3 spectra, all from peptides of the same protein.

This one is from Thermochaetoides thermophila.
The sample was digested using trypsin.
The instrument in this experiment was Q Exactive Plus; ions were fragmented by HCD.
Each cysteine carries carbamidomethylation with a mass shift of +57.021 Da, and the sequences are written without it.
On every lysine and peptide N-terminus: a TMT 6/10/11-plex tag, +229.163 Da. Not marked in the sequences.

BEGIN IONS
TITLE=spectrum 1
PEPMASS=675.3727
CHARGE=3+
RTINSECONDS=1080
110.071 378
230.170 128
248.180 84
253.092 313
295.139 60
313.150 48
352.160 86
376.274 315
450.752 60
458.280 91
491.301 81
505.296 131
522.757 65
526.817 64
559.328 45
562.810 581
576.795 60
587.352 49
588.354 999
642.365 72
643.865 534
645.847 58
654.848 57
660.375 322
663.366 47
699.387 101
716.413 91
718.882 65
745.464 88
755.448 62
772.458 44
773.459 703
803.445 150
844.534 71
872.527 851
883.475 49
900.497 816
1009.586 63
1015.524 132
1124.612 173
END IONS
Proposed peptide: LDTTLVHDPSQPDK
Estimated confidence: very high
Peak labels:
immonium H 110.071
cleaved tag 230.170
internal-HD 253.092
internal-PSQ-H2O 295.139
internal-PSQ 313.150
internal-VHD 352.160
y1 376.274
y6++ 450.752
b2 458.280
y2 491.301
b7++ 505.296
b3 559.328
b8++ 562.810
y8++ 576.795
y3 588.354
b4-H2O 642.365
b10-H2O++ 645.847
b10++ 654.848
b4 660.375
y4-NH3 699.387
y4 716.413
b11++ 718.882
a5 745.464
b5-H2O 755.448
b5 773.459
y5 803.445
a6 844.534
b6 872.527
y6-NH3 883.475
y6 900.497
b7 1009.586
y7 1015.524
b8 1124.612

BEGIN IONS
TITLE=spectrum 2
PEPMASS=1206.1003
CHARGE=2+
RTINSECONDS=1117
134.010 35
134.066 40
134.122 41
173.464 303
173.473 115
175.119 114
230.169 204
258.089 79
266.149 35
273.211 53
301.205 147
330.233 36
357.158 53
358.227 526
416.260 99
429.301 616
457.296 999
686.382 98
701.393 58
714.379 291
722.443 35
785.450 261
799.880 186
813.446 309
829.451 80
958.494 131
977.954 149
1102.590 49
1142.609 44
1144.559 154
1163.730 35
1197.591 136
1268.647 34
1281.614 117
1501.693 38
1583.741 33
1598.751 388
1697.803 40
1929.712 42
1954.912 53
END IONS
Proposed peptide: AGVPCVPGYHGEEQGVEQLR
Estimated confidence: very high
Peak labels:
y1 175.119
cleaved tag 230.169
internal-PC 258.089
a1 273.211
b1 301.205
a2 330.233
internal-VPC 357.158
b2 358.227
y3 416.260
a3 429.301
b3 457.296
a5 686.382
y6 701.393
b5 714.379
a6 785.450
y14++ 799.880
b6 813.446
y7 829.451
y8 958.494
y17++ 977.954
y10 1144.559
prec-NH3++ 1197.591
y11 1281.614
y13 1501.693
y14 1598.751
y17 1954.912

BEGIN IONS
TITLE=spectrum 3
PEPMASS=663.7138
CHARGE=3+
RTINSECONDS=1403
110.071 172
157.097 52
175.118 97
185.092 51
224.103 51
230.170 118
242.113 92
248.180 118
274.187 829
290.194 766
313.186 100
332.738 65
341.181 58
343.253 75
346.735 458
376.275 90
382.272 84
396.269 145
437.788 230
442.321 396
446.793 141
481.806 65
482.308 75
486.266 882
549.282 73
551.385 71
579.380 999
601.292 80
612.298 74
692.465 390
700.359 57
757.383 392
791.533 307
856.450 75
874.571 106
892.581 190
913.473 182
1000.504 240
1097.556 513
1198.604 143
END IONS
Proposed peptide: LVHLVTPSGVGVDPDVR
Estimated confidence: very high
Peak labels:
immonium H 110.071
internal-GV 157.097
y1 175.118
internal-PS 185.092
internal-PSG-H2O 224.103
cleaved tag 230.170
internal-PSG 242.113
y2 274.187
b3++ 290.194
internal-GVGV 313.186
internal-PSGV 341.181
b1 343.253
b4++ 346.735
b5++ 396.269
b6-H2O++ 437.788
b2 442.321
b6++ 446.793
y4 486.266
y11++ 549.282
a3 551.385
b3 579.380
y5 601.292
b4 692.465
y6 700.359
y7 757.383
b5 791.533
y8 856.450
b6-H2O 874.571
b6 892.581
y9 913.473
y10 1000.504
y11 1097.556
y12 1198.604

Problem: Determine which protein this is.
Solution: Acetyl-CoA hydrolase (CTHT_0015140, G0S1X1, Chaetomium thermophilum).